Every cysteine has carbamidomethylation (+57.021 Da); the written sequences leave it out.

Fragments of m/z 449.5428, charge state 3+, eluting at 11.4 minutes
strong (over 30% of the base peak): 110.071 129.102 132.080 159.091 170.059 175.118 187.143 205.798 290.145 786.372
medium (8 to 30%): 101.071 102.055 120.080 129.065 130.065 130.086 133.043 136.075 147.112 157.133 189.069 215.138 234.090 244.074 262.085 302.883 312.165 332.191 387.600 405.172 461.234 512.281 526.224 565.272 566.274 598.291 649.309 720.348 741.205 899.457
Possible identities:
- WCTISTHEANK, almost certain
Modifications: only the fixed ones; Elemental formula: C57H87N17O19S; Monoisotopic mass: 1345.6085 Da; Bond coverage: 6 of 10; Protein's organism: Bos taurus; Neutral mass: 1345.607 Da
Annotated peaks:
102.055  Imm-E
110.071  Imm-H
129.102  y1-H2O
130.086  y1-NH3
133.043  Imm-C(cam)
147.112  y1
159.091  Imm-W
332.191  y3
461.234  y4
598.291  y5
786.372  y7
899.457  y8

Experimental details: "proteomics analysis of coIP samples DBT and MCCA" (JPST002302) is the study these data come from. Biological source: Mus musculus. Protease: trypsin. Note that the data were acquired on Q Exactive with HCD fragmentation.